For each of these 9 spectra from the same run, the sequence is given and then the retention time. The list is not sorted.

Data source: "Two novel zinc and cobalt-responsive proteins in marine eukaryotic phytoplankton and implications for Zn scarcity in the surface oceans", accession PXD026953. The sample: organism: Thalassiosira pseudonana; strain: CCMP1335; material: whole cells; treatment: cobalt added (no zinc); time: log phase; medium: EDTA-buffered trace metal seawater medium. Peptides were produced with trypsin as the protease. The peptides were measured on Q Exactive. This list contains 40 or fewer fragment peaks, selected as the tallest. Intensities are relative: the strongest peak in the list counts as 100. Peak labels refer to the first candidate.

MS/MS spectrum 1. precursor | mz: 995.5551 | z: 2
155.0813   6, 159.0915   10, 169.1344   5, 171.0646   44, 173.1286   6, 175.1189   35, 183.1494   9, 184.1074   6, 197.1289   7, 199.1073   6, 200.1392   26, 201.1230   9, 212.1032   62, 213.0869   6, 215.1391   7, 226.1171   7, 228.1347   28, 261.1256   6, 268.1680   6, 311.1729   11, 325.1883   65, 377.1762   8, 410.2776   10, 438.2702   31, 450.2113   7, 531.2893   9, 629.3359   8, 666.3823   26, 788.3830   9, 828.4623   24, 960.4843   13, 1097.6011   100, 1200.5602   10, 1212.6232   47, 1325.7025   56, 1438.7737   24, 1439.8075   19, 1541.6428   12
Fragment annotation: 175.1189: y(1) +R | 531.2893: y(4) +LNE | 788.3830: y(7) +AGE | 1097.6011: y(10) +PVI | 1212.6232: y(11) +D | 1325.7025: y(12) +L | 1438.7737: y(13) +I | 228.1347: b(2) +NL | 325.1883: b(3) +P | 200.1392: a(2) | 169.1344: int(PV-28) | 184.1074: int(PN-28) | 197.1289: int(PV) | 212.1032: int(PN) | 213.0869: int(DP) | 438.2702: int(LPNL) | 666.3823: int(PNLILD)
Call: NLPNLILDPVIAGELNER, 0.90 / NLPLNILDPVIAGELNER, 0.05
These differ by one swap of neighbours.
tR = 145.9 min

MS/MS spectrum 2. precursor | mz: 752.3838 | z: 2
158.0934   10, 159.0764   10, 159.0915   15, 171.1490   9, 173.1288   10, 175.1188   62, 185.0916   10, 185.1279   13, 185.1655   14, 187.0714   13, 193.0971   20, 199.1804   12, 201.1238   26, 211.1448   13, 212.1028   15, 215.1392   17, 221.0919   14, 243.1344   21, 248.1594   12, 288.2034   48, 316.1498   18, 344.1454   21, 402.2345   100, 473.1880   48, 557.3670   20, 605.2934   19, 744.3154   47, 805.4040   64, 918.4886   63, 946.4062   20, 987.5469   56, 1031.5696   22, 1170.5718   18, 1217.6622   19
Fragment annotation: 175.1188: y(1) +R | 288.2034: y(2) +L | 605.2934: y(5) +SDD | 805.4040: y(7) +SI | 918.4886: y(8) +I | 1031.5696: y(9) +I | 344.1454: b(3) +DDL | 473.1880: b(4) +E | 158.0934: y(1)-17 | 316.1498: a(3) | 173.1288: int(IS-28) | 201.1238: int(IS) | 215.1392: int(LE-28) | 243.1344: int(LE)
Call: DDLEIISISDDLR, 0.99
tR = 127.2 min

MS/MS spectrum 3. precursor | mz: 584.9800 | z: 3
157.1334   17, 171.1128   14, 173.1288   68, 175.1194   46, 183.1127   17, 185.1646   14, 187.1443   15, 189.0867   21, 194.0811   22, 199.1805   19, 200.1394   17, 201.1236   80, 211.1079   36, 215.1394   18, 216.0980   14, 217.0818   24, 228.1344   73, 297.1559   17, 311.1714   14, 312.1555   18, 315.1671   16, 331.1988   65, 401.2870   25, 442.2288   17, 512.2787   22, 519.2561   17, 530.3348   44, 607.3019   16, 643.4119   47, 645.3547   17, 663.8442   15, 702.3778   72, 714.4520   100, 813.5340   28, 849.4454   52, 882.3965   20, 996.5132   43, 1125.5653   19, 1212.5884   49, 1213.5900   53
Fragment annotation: 331.1988: y(3) +PSK | 645.3547: y(6) +GKE | 702.3778: y(7) +G | 849.4454: y(8) +F | 996.5132: y(9) +F | 1125.5653: y(10) +E | 1212.5884: y(11) +S | 228.1344: b(2) +VQ | 315.1671: b(3) +S | 442.2288: y(4)-18 | 211.1079: b(2)-17 | 297.1559: b(3)-18 | 200.1394: a(2) | 1213.5900: y(11) M+1
Call: VQSLISEFFGGKEPSK, 0.99
tR = 148.9 min

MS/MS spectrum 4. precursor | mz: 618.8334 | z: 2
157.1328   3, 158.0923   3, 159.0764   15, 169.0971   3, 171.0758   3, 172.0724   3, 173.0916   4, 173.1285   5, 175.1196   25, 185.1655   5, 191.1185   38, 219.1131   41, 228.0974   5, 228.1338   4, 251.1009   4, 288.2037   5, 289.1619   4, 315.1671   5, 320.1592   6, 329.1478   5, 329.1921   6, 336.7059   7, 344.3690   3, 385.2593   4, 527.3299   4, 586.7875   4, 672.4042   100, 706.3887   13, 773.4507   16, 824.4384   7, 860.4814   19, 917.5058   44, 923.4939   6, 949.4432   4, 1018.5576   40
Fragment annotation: 175.1196: y(1) +R | 288.2037: y(2) +I | 672.4042: y(6) | 336.7059: y(6)(2+) | 773.4507: y(7) +T | 860.4814: y(8) +S | 917.5058: y(9) +G | 1018.5576: y(10) +T | 219.1131: b(2) +FA | 320.1592: b(3) +T | 158.0923: y(1)-17 | 191.1185: a(2) | 159.0764: int(TG) | 173.0916: int(AT)
Call: FATGSTPTSVIR, 0.99
tR = 54.8 min

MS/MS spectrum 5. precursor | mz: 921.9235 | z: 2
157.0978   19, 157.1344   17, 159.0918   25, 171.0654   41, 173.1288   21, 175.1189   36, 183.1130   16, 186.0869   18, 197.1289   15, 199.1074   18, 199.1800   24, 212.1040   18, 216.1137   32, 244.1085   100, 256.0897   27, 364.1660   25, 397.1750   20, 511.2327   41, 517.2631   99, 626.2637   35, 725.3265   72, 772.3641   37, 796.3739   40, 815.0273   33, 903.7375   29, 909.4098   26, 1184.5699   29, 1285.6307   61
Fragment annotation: 364.1660: y(3) +C[+57.0215]GK | 511.2327: y(4) +F | 626.2637: y(5) +D | 725.3265: y(6) +V | 796.3739: y(7) +A | 1184.5699: y(10) +FLQ | 1285.6307: y(11) +T | 244.1085: b(2) +GW | 216.1137: a(2) | 186.0869: int(GQ) | 159.0918: imm(W)
Call: GWEGQTFLQAVDFC[+57.0215]GK, 0.99
tR = 140.7 min

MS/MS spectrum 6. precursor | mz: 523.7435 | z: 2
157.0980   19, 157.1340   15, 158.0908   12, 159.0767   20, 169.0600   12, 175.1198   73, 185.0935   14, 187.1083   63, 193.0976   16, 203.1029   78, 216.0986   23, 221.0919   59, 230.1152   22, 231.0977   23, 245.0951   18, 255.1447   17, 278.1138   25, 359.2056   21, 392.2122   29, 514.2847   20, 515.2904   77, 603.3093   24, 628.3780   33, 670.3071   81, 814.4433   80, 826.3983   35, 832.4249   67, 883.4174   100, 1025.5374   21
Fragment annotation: 392.2122: y(4) | 670.3071: y(6) +DY | 826.3983: y(8) +GV | 883.4174: y(9) +G | 221.0919: b(2) +YG | 278.1138: b(3) +G | 193.0976: a(2)
Call: YGGVDYSGTK, 0.99
tR = 33.8 min

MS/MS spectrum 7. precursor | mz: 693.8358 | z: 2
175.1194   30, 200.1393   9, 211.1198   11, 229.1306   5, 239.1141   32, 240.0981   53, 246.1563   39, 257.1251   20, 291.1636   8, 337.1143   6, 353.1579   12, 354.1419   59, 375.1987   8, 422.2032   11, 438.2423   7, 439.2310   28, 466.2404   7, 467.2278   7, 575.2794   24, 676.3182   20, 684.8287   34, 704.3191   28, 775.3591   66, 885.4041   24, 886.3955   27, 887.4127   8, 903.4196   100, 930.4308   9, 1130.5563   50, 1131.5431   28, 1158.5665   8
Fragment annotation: 175.1194: y(1) +R | 246.1563: y(2) +A | 375.1987: y(3) +E | 575.2794: y(5) +AE | 704.3191: y(6) +E | 775.3591: y(7) +A | 903.4196: y(8) +Q | 257.1251: b(2) +QQ | 885.4041: y(8)-18 | 886.3955: y(8)-17 | 239.1141: b(2)-18 | 240.0981: b(2)-17 | 353.1579: b(3)-18 | 354.1419: b(3)-17 | 466.2404: b(4)-18 | 467.2278: b(4)-17 | 229.1306: a(2) | 684.8287: precursor-18(2+)
Call: QQNIQAEAEEAR, 0.99
tR = 38.2 min

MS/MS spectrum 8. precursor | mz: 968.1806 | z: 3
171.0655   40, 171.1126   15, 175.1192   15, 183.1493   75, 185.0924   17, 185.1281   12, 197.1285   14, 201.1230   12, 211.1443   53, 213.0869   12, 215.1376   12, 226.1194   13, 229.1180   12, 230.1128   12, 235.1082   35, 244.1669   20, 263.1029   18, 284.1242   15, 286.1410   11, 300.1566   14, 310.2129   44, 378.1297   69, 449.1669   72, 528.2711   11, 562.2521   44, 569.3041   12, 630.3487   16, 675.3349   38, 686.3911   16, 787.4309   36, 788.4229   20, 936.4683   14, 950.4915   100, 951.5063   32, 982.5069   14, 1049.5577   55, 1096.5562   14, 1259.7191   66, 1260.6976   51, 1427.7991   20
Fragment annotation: 244.1669: y(2) +PK | 686.3911: y(6) | 787.4309: y(7) +T | 950.4915: y(8) +Y | 1049.5577: y(9) +V | 1259.7191: y(11) +PI | 630.3487: y(11)(2+) | 1427.7991: y(13) +PA | 263.1029: b(2) +DF | 378.1297: b(3) +D | 449.1669: b(4) +A | 562.2521: b(5) +I | 675.3349: b(6) +L | 788.4229: b(7) +L | 569.3041: y(5)-18 | 235.1082: a(2) | 171.1126: int(GL) | 183.1493: int(PI-28) | 185.0924: int(DP-28) | 185.1281: int(AI) | 201.1230: int(TV) | 211.1443: int(PI) | 213.0869: int(DP) | 230.1128: int(QT) | 284.1242: int(ADP) | 300.1566: int(DAI) | 310.2129: int(PIV)
Call: DFDAILLETTGLADPAPIVYTVQTNPK, 0.90
tR = 145.6 min

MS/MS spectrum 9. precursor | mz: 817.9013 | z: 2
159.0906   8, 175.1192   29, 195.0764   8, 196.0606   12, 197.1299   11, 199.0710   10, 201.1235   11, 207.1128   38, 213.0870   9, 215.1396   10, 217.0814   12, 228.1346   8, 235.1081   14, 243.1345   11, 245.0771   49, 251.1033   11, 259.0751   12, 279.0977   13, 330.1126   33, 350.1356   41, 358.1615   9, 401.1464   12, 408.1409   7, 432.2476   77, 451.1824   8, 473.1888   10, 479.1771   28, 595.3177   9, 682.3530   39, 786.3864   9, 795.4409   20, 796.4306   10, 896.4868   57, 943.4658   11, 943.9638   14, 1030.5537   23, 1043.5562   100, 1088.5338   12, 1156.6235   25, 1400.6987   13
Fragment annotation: 175.1192: y(1) +R | 595.3177: y(5) | 682.3530: y(6) +S | 795.4409: y(7) +L | 896.4868: y(8) +T | 1043.5562: y(9) +F | 1156.6235: y(10) +I | 1400.6987: y(12) +DE | 235.1081: b(2) +AY | 350.1356: b(3) +D | 479.1771: b(4) +E | 207.1128: a(2) | 451.1824: a(4) | 197.1299: int(TL-18) | 201.1235: int(LS) | 215.1396: int(TL) | 217.0814: int(DE-28) | 243.1345: int(EI) | 245.0771: int(DE) | 251.1033: int(SY) | 279.0977: int(YD) | 358.1615: int(DEI) | 408.1409: int(YDE)
Call: AYDEIFTLSYVTGR, 0.90
tR = 139.6 min